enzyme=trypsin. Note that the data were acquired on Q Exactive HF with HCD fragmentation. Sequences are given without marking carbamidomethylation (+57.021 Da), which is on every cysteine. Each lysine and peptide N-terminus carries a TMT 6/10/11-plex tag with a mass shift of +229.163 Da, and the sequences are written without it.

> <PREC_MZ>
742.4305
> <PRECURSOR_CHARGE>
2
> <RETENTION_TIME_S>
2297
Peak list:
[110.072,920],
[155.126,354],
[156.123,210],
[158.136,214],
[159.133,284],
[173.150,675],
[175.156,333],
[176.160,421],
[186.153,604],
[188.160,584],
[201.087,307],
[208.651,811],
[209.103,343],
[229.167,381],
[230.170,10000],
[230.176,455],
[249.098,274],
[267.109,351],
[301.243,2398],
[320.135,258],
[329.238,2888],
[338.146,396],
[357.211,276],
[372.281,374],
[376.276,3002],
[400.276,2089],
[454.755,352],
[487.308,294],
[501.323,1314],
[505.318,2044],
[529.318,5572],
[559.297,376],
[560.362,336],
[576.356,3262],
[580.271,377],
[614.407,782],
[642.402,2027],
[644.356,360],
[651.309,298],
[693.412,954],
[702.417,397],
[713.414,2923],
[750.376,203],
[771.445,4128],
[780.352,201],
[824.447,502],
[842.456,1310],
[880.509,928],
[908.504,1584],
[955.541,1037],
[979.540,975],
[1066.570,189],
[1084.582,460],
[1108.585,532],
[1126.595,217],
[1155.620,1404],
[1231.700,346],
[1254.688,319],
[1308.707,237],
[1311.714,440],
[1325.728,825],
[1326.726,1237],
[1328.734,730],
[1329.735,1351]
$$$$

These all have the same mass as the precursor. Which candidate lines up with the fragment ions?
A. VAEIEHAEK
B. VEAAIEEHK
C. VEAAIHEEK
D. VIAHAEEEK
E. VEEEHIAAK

The answer is A.

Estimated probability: 99%
Peak annotations: 110.072 imm(H); 201.087 int. AE; 209.103 int. HA; 230.170 cleaved tag; 249.098 int. EH-H2O; 267.109 int. EH; 301.243 a1; 320.135 int. EHA-H2O; 329.238 b1; 338.146 int. EHA; 357.211 y4++; 372.281 a2; 376.276 y1; 400.276 b2; 454.755 b6++; 487.308 y2-H2O; 501.323 a3; 505.318 y2; 529.318 b3; 576.356 y3; 614.407 a4; 642.402 b4; 713.414 y4; 771.445 b5; 824.447 y5-H2O; 842.456 y5; 880.509 a6; 908.504 b6; 955.541 y6; 979.540 b7; 1066.570 y7-H2O; 1084.582 y7; 1108.585 b8; 1155.620 y8